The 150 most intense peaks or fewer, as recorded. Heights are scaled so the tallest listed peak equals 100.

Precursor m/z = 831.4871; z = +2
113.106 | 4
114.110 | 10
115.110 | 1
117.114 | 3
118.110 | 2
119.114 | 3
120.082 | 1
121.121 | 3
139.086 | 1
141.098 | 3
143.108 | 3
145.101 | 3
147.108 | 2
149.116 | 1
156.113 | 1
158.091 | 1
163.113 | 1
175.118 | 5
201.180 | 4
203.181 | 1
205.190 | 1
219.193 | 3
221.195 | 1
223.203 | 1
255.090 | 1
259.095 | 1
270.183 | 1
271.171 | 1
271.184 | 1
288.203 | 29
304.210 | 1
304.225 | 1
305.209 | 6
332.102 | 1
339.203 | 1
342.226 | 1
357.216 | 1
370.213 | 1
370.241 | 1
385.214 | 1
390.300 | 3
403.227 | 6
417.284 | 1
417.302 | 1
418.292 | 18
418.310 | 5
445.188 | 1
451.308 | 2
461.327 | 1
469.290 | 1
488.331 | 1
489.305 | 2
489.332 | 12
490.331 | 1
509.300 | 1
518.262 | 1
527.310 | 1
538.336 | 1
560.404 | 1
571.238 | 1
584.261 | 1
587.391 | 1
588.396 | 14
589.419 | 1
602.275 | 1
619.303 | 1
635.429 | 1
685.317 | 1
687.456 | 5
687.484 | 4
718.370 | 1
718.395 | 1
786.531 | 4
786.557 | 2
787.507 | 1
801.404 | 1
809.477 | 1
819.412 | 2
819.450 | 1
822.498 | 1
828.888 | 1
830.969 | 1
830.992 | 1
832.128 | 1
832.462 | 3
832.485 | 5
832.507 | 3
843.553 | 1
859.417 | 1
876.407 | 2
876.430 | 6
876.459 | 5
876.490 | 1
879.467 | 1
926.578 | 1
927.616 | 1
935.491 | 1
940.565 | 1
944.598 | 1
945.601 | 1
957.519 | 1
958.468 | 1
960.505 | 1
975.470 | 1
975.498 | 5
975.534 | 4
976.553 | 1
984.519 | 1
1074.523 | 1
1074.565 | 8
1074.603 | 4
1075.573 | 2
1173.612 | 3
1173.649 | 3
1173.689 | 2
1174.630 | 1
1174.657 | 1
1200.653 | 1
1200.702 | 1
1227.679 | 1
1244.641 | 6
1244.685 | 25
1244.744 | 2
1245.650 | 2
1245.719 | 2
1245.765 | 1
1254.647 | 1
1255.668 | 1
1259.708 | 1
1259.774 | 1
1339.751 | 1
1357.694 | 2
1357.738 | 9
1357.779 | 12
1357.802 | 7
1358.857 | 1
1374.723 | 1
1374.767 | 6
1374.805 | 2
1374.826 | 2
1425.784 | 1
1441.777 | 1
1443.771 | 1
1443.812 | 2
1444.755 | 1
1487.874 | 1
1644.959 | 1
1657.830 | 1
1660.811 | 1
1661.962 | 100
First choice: (+304.21)-IAVVVGTVTDDIR
Confidence in the match: 99%
PTMs: an iTRAQ 8-plex tag on the N-terminus
Monoisotopic mass: 1660.9666 Da
Precursor error: -4.2 ppm
Backbone bonds with an ion: 12 of 12
Organism: Arachis hypogaea
Residues the ladder does not order: none
Assigned peaks: 175.12 is y1, 288.20 is y2, 403.23 is y3, 518.26 is y4, 619.30 is y5, 718.37 is y6, 819.41 is y7, 876.43 is y8, 975.50 is y9, 1074.57 is y10, 1173.65 is y11, 1244.69 is y12, 418.29 is b1, 489.33 is b2, 588.40 is b3, 687.48 is b4, 786.53 is b5, 843.55 is b6, 944.60 is b7, 1259.77 is b10, 1374.77 is b11, 1487.87 is b12, 158.09 is y1-NH3, 271.17 is y2-NH3, 385.21 is y3-H2O, 602.28 is y5-NH3, 801.40 is y7-H2O, 859.42 is y8-NH3, 958.47 is y9-NH3, 926.58 is b7-H2O, 390.30 is a1, 461.33 is a2, 560.40 is a3, 1661.96 is prec, 445.19 is int. TDDI, 305.21 is intact tag, 113.11 is tag reporter, 114.11 is tag reporter, 115.11 is tag reporter, 117.11 is tag reporter, 118.11 is tag reporter, 119.11 is tag reporter, 121.12 is tag reporter, 490.33 is b2+i, 945.60 is b7+i, 1075.57 is y10+i, 1174.66 is y11+i

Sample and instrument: Taxon: Arachis hypogaea. Recorded for this sample: run type: fraction series; material: shell; extract: high-pH reversed-phase peptide fraction; itraq channels: mixed treatment conditions. The digesting enzyme was trypsin. The instrument in this experiment was TripleTOF 5600.